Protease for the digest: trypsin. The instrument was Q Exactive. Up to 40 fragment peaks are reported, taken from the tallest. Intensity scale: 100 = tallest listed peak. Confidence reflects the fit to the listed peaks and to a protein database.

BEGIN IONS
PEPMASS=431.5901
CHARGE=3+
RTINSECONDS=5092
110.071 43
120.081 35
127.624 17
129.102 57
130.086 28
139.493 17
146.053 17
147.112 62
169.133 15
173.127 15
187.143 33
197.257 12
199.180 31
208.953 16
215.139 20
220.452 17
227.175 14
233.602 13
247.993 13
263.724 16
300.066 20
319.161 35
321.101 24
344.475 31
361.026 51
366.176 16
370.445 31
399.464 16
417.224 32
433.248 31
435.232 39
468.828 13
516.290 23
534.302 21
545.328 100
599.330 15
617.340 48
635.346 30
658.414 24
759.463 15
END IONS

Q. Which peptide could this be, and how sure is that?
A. PVHTVTLLLGDK [0.99]

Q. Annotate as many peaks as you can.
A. y1 = 147.112; y3 = 319.161; y5 = 545.328; y6 = 658.414; y7 = 759.463; b4 = 435.232; b5 = 534.302; b6 = 635.346; y1-H2O = 129.102; y1-NH3 = 130.086; b4-H2O = 417.224; b5-H2O = 516.290; b6-H2O = 617.340; a2 = 169.133; internal-TL-CO = 187.143; internal-LL-CO = 199.180; internal-TL = 215.139; internal-LL = 227.175; H immonium = 110.071

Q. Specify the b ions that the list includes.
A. b4, b5 and b6.